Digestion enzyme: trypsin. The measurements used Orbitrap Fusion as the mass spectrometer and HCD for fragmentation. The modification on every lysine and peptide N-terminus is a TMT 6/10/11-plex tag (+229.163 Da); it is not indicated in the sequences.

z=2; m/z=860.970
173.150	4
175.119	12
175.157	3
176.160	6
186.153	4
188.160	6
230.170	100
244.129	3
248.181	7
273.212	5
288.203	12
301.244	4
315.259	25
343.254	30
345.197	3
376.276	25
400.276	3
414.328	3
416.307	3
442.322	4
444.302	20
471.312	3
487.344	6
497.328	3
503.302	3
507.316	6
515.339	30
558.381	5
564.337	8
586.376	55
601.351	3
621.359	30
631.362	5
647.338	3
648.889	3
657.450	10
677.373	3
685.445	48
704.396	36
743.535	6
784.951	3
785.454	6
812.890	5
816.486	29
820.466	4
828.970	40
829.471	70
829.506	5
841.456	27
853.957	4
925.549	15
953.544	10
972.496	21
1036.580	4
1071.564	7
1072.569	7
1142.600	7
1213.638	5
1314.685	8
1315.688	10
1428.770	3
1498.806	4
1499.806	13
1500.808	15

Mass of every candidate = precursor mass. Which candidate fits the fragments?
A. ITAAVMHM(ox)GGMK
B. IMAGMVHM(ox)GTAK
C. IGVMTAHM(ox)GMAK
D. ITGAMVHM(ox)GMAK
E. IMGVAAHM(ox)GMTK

It is A, ITAAVMHM(ox)GGMK. Totals of matched b and y ions: 11 for A, 2 for B, 3 for C, 3 for D and 2 for E.

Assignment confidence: very high
Fragment assignments: cleaved tag (230.170); int. TAA (244.129); a1 (315.259); b1 (343.254); y1 (376.276); a2 (416.307); b2 (444.302); a3 (487.344); b3-H2O (497.328); y2 (507.316); b3 (515.339); a4 (558.381); y3 (564.337); b4 (586.376); y4 (621.359); a5 (657.450); b5 (685.445); y5-CH4SO (704.396); b6 (816.486); p-CH4SO 2+ (828.970); p-CH4SO 2+ isotope (829.471); y6-CH4SO (841.456); a7 (925.549); b7 (953.544); y7-CH4SO (972.496); b8-CH4SO (1036.580); y8-CH4SO (1071.564); y8-CH4SO isotope (1072.569); y9-CH4SO (1142.600); y10-CH4SO (1213.638); y11-CH4SO (1314.685); y11-CH4SO isotope (1315.688)